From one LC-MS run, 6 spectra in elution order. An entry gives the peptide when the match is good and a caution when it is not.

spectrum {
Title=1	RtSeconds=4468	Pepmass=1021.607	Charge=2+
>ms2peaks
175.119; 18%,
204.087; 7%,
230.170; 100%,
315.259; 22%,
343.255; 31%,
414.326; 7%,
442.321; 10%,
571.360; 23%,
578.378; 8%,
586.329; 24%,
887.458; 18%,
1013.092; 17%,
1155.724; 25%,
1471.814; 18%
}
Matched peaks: {"y1+ +R": 175.119, "y6+": 586.329, "y9+ +LVK[TMT6plex]": 1155.724, "y9++": 578.378, "y13+": 1471.814, "b1+ +[TMT6plex]-L": 343.255, "b2+ +V": 442.321, "b3+ +E": 571.360, "b7+": 887.458, "a1+": 315.259, "a2+": 414.326, "prec-NH3++": 1013.092, "intact tag": 230.170}
Best match: [TMT6plex]-LVESGGDLVK[TMT6plex]PGGSLR
Certainty: very likely, 90%
Elemental formula: C84[13C]8H158N22[15N]2O27
Theoretical neutral mass: 2041.1937 Da
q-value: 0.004

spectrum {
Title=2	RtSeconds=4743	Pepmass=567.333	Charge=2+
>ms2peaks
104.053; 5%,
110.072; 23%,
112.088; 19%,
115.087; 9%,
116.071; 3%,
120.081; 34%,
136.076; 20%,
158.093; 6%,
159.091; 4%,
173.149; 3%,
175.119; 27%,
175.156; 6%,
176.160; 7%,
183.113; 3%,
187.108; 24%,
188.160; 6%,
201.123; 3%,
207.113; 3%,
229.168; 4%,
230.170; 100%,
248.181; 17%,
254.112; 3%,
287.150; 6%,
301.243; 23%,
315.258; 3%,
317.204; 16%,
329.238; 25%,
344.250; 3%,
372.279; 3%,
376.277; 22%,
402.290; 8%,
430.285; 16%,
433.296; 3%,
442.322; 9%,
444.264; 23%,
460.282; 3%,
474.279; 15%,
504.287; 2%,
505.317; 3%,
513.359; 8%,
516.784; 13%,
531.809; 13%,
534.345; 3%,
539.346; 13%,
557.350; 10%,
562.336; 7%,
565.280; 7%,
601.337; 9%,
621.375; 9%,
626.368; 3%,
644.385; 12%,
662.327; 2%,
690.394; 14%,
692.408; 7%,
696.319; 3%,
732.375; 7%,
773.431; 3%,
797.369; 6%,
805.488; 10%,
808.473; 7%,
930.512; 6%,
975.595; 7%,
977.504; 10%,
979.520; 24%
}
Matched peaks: {"y2+ +PA": 187.108, "y6+": 690.394, "b1+ +[TMT6plex]-V": 329.238, "b2+ +D": 444.264, "b3+ +L": 557.350, "b4+ +S": 644.385, "b6++ +FR": 474.279, "b4-H2O+": 626.368, "a1+": 301.243, "immonium R-NH3": 112.088, "immonium F": 120.081, "intact tag": 230.170}
Best match: [TMT6plex]-VDLSFRPA
Certainty: very likely, 95%
Elemental formula: C49[13C]4H85N12[15N]O14
Theoretical neutral mass: 1132.6443 Da
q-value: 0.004
Protein: Alpha-2-macroglobulin (A2M, A0ABI7YCN6)

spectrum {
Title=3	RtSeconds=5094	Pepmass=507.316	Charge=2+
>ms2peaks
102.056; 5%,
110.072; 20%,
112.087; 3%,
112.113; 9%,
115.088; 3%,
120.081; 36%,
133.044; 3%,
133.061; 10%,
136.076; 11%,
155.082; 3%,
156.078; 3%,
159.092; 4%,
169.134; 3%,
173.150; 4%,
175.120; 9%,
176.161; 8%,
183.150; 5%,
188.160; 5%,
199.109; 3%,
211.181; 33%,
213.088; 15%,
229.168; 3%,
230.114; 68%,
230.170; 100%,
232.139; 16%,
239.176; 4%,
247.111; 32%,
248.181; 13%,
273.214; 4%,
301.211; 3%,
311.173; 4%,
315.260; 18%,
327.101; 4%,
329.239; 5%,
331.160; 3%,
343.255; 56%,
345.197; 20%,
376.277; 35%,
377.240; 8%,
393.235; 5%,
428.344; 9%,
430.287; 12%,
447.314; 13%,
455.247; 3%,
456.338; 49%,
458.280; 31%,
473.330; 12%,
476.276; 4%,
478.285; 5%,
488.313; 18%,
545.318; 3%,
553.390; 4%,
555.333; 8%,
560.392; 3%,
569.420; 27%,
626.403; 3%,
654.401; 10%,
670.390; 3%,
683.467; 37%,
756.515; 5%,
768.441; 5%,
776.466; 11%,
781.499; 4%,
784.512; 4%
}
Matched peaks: {"y1+ +N": 133.061, "y2+ +P": 230.114, "y3+ +T": 331.160, "b1+ +[TMT6plex]-L": 343.255, "b2+ +I": 456.338, "b3+ +I": 569.420, "b4+ +N": 683.467, "b5+ +T": 784.512, "y2-NH3+": 213.088, "a1+": 315.260, "a2+": 428.344, "a5+": 756.515, "intact tag": 230.170}
Best match: [TMT6plex]-LIINTPN
Certainty: near certain, 98%
Elemental formula: C43[13C]4H81N10[15N]O13
Theoretical neutral mass: 1012.6120 Da
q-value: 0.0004

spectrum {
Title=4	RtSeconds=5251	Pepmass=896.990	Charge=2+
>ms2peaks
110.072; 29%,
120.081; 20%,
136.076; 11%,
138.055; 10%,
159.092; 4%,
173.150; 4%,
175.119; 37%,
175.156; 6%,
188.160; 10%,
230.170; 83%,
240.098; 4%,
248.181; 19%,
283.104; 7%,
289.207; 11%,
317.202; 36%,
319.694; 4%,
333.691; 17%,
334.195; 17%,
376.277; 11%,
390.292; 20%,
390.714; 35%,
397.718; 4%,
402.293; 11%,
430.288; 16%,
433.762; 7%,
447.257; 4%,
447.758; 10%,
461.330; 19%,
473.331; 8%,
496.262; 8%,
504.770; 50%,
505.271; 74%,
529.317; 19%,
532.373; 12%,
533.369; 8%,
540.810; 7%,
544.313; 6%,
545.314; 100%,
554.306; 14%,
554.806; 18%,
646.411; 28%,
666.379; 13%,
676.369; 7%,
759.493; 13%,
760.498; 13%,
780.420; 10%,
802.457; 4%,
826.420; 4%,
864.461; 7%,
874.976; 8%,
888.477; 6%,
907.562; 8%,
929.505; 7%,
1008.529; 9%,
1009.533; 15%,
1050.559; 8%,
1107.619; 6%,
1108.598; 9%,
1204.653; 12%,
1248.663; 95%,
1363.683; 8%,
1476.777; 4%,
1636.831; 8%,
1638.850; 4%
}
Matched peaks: {"y1+ +R": 175.119, "y8+": 864.461, "y10+ +SV": 1050.559, "y12+ +PT": 1248.663, "y13+ +D": 1363.683, "y14+ +I": 1476.777, "b1+ +[TMT6plex]-S": 317.202, "b2+ +I": 430.288, "b3+ +D": 545.314, "b7+": 929.505, "a1+": 289.207, "a2+": 402.293, "prec-NH3++": 888.477, "intact tag": 230.170}
Best match: [TMT6plex]-SIDPTSVMGTSLTVR
Certainty: likely, 75%
Other candidates: another sequence or form (long shot, 25%)

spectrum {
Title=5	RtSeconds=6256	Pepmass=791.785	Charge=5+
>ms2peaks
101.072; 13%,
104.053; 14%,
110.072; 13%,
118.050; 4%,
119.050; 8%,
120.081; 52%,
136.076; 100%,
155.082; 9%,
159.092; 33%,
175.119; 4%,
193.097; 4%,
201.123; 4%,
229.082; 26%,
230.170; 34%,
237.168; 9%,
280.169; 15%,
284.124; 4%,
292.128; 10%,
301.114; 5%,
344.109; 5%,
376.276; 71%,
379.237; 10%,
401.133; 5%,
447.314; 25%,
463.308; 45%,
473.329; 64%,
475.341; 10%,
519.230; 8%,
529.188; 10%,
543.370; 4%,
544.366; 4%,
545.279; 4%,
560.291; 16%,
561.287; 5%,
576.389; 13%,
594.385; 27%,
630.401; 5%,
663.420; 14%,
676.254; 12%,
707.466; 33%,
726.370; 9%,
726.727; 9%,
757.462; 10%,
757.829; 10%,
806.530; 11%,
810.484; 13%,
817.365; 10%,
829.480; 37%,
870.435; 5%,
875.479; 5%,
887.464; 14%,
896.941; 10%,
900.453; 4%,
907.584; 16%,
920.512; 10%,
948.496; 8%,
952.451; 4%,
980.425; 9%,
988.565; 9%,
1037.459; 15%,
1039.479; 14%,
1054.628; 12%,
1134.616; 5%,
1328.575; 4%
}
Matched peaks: {"y1+ +K[TMT6plex]": 376.276, "y2+ +S": 463.308, "y3+ +L": 576.389, "y4+ +S": 663.420, "y5+ +F": 810.484, "b3+ +[TMT6plex]-DQS": 560.291, "b5+ +PC[Carbamidomethyl]": 817.365, "b6+ +Y": 980.425, "b7+ +G": 1037.459, "b9+ +YQ": 1328.575, "int(SL)": 201.123, "int(YQ)": 292.128, "immonium Q": 101.072, "immonium H": 110.072, "immonium F": 120.081, "immonium Y": 136.076, "immonium W": 159.092, "intact tag": 230.170}
Best match: [TMT6plex]-DQSPC[Carbamidomethyl]YGYQWVSAENEEAYHTANLVFSLSK[TMT6plex] picked at isotope +3
Certainty: toss-up, 55%
Other candidates: [TMT6plex]-DQSPC[Carbamidomethyl]YGYQWVSAENEEAYHTAN[Deamidated]LVFSLSK[TMT6plex] picked at isotope +2 (long shot, 20%); [TMT6plex]-DQSPC[Carbamidomethyl]YGYQWVSAEN[Deamidated]EEAYHTANLVFSLSK[TMT6plex] picked at isotope +2 (long shot, 15%)
Deamidation and a 13C precursor both add about 1 Da.
Protein: Alpha-2-macroglobulin (A2M, A0ABI7YCN6)

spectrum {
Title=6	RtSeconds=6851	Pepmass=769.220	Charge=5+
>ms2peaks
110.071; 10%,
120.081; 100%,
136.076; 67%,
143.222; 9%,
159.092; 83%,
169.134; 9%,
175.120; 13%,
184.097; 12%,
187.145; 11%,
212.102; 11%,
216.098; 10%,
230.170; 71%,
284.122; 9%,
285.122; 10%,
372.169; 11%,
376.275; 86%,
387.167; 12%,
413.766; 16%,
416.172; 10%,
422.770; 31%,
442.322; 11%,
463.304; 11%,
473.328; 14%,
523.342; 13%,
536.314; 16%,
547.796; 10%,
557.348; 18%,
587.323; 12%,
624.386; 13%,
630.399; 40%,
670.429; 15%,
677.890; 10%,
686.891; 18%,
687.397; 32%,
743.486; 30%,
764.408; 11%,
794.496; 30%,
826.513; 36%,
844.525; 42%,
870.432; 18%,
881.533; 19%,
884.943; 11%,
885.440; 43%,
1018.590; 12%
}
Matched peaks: {"y1+ +K[TMT6plex]": 376.275, "y2+ +F": 523.342, "y3+ +T": 624.386, "y5+ +GL": 794.496, "y6+ +S": 881.533, "y7+ +H": 1018.590, "y13++": 884.943, "y21+++": 885.440, "b2+ +[TMT6plex]-VL": 442.322, "b4+ +ST": 630.399, "b5+ +L": 743.486, "b6+ +T": 844.525, "b6-H2O+": 826.513, "int(SQ)": 216.098, "int(NAW)": 372.169, "immonium H": 110.071, "immonium F": 120.081, "immonium W": 159.092, "intact tag": 230.170}
Best match: [TMT6plex]-VLSTLTITENAWLSQSVFTC[Carbamidomethyl]NVEHSGLTFK[TMT6plex] picked at isotope +1
Certainty: likely, 75%
Other candidates: [TMT6plex]-VLSTLTITENAWLSQSVFTC[Carbamidomethyl]N[Deamidated]VEHSGLTFK[TMT6plex] (long shot, 10%); another sequence or form (long shot, 15%)
Deamidation and a 13C precursor both add about 1 Da.
Protein: Ig-like domain-containing protein (A0ABI7Y275)

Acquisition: Taxonomy: Felis catus. The study looks for serum protein biomarkers of feline primary cardiomyopathy with congestive heart failure. Serum from cats with cardiomyopathy and congestive heart failure, cats with asymptomatic cardiomyopathy and healthy cats was compared by TMT-based quantitative proteomics. Each run is a TMT sixplex pool of five samples plus a pooled internal standard. Serum proteins reduced (DTT), alkylated (IAA), acetone-precipitated, trypsin-digested, TMT sixplex labelled with pooled internal standard (126); nanoLC C18 120 min gradient on Q Exactive Plus, positive DDA Top8, HCD. Recorded for this sample: material: serum. Enzymatic digestion was performed using trypsin.